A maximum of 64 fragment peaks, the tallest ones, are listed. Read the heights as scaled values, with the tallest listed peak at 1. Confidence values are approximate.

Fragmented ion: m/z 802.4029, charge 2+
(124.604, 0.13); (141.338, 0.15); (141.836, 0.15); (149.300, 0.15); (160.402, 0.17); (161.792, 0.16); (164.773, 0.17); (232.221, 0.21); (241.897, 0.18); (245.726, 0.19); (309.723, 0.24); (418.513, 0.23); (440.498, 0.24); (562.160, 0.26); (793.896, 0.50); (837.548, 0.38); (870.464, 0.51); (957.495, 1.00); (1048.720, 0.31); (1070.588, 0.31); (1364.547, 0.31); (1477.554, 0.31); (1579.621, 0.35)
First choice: QFEELSPELLDQR (90%)
Modified residues: none
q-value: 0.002
Precursor neutral mass: 1602.791 Da
Order taken from the database: Q1-E4, P7-R13
Fragment ions: 793.90 (prec-NH3 2+), 870.46 (y7), 957.50 (y8), 1070.59 (y9)

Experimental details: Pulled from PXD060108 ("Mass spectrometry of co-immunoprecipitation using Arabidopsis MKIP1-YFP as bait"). Taxon: Arabidopsis thaliana. Soluble leaf proteins immunoprecipitated with anti-YFP µMACS beads; TCA precipitation, microwave trypsin digestion, optional Phoenix cleanup; nanoAcquity C18 90-min gradient, Q Exactive DDA top12 HCD; MaxQuant. Sample details: strain: Col-0; extract: anti-YFP co-immunoprecipitate. The proteins were cleaved with trypsin. The measurements were made on Q Exactive. Note that fragments of known charge are reported as if singly charged.